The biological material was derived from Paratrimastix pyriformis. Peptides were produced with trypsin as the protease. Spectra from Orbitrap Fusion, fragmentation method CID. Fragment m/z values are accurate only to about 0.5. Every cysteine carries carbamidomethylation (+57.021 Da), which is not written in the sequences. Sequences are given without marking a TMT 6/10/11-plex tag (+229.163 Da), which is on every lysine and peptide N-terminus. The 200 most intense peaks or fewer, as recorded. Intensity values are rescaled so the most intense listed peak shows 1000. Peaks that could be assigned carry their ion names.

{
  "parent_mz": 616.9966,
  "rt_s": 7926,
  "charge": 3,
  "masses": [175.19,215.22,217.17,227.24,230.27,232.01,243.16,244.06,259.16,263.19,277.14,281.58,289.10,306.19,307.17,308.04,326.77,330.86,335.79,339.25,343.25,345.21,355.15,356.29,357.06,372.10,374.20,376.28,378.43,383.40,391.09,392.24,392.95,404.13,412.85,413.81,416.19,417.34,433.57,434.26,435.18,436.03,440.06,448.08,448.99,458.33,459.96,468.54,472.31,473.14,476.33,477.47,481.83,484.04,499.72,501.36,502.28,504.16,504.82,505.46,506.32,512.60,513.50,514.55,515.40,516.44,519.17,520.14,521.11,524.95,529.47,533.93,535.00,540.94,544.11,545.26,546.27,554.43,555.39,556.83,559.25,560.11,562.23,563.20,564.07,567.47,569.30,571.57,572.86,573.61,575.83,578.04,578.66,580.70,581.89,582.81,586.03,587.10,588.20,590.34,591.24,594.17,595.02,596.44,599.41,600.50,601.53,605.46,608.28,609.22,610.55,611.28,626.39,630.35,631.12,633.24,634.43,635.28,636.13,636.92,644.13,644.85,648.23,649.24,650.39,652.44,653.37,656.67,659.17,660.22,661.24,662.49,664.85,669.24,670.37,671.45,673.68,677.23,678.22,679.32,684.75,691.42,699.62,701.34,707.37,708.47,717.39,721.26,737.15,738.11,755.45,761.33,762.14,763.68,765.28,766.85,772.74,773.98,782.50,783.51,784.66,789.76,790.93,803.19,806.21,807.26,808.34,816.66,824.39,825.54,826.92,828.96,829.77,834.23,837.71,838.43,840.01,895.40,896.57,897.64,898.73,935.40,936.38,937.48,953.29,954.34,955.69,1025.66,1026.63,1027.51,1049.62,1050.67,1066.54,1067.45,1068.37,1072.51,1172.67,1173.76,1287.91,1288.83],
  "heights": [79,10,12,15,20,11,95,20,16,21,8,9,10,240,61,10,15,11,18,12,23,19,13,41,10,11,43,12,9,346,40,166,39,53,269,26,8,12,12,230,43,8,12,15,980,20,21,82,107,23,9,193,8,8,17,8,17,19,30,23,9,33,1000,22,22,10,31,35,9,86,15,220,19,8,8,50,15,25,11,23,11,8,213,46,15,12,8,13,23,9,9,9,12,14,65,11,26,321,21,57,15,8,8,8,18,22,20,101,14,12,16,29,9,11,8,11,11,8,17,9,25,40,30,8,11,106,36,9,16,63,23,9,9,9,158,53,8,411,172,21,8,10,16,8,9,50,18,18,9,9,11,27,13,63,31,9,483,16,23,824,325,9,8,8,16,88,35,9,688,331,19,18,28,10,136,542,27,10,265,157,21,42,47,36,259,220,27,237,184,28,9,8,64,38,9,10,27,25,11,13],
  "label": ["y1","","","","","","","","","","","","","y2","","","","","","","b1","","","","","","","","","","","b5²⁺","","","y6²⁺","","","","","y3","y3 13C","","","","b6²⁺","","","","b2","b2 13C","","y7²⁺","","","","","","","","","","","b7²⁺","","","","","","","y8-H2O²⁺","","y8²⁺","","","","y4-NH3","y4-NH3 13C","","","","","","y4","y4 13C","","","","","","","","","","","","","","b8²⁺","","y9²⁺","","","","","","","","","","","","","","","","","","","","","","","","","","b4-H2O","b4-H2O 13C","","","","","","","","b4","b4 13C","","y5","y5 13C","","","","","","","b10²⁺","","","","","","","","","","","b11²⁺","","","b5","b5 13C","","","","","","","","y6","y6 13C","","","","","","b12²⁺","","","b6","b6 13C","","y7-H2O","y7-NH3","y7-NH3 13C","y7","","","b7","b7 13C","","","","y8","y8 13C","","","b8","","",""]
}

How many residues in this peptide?
Number of residues: 13.

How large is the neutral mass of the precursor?
1847.968 Da, where the mass equals 3 times (m/z − 1.00728).

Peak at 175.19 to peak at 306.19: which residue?
The match is methionine (M): gap 131.00, residue mass 131.04.

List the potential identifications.
IEPTLLEFDQQMR
Conf.: confident